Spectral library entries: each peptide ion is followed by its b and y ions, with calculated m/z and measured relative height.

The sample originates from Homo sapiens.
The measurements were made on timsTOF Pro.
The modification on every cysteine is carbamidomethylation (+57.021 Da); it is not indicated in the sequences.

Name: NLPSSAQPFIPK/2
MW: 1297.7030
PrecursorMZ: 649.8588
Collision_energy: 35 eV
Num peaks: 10
228.134 100 b2
244.166 70 y2
504.318 61 y4
601.371 60 y5
729.429 83 y6
800.466 54 y7
887.499 69 y8
974.531 31 y9
1055.552 41 b10
1071.583 39 y10

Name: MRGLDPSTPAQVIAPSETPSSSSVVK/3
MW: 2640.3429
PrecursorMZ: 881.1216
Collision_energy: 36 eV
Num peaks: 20
573.281 48 b5
577.785 100 b11++
602.806 92 y12++
606.346 44 y6
627.319 89 b12++
638.325 69 y13++
670.334 89 b6
683.861 70 b13++
693.378 79 y7
719.380 62 b14++
790.430 39 y8
858.414 20 b8
892.475 34 y18++
1154.562 30 b11
1204.606 52 y12
1253.631 8 b12
1275.643 33 y13
1366.715 39 b13
1388.727 39 y14
1487.795 61 y15

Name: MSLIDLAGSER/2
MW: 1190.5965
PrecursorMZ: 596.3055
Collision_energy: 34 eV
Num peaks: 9
448.215 100 y4
519.252 65 y5
560.275 72 b5
632.336 55 y6
744.396 27 b7
747.363 45 y7
860.447 46 y8
973.531 33 y9
1060.563 100 y10

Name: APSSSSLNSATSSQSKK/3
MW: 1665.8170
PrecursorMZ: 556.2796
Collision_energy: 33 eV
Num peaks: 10
362.240 51 y3
383.209 12 y7++
577.330 58 y5
630.309 44 b7
664.362 53 y6
706.355 56 y14++
765.410 100 y7
831.384 6 b9
836.447 49 y8
923.479 24 y9

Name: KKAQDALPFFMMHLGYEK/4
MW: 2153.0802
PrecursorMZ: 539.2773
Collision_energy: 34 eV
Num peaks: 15
321.682 62 b6++
328.234 30 b3
439.219 60 y3
456.293 48 b4
496.240 59 y4
504.736 72 y8++
571.320 100 b5
609.324 55 y5
642.357 56 b6
700.331 60 y11++
755.441 45 b7
877.424 43 y7
1008.464 56 y8
1155.533 32 y9
1302.601 39 y10